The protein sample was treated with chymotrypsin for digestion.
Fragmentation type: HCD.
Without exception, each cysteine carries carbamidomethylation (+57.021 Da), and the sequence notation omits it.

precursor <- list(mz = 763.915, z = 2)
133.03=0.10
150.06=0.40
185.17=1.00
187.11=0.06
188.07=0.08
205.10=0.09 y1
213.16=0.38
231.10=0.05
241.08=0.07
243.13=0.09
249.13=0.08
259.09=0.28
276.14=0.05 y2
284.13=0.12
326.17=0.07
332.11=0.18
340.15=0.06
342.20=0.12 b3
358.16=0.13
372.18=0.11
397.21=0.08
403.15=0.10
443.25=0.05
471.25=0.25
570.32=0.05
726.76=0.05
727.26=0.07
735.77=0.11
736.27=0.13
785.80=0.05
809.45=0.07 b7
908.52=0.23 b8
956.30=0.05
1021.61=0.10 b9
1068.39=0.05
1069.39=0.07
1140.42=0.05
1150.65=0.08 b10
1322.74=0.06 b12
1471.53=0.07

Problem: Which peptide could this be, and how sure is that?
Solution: DLLRPDVVLETAW, 0.99

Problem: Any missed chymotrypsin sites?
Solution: 3 skipped, after L2, L3 and L9.

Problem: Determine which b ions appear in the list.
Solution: b3, b7, b8, b9, b10 and b12.

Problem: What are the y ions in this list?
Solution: y1 and y2.